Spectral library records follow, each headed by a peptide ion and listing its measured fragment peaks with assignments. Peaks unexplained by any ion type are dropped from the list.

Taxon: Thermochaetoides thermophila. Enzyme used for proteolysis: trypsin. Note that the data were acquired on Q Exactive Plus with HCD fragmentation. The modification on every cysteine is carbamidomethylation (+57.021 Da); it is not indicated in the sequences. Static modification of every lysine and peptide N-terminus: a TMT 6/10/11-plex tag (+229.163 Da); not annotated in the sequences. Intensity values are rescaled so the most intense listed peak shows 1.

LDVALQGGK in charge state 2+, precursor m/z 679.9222
230.169: 1.00 intact tag, 315.258: 0.27 a1,
343.253: 0.35 b1, 376.274: 0.20 y1,
433.297: 0.11 y2, 458.280: 0.92 b2,
490.316: 0.45 y3, 557.348: 0.33 b3,
601.349: 0.10 y4-NH3, 618.376: 0.37 y4,
628.385: 0.51 b4, 670.916: 0.09 prec-H2O++,
671.415: 0.19 prec-NH3++, 731.460: 0.37 y5,
741.473: 0.33 b5, 802.495: 0.47 y6,
869.527: 0.35 b6, 901.564: 0.56 y7,
926.550: 0.11 b7, 1016.591: 0.39 y8
Match confidence: very high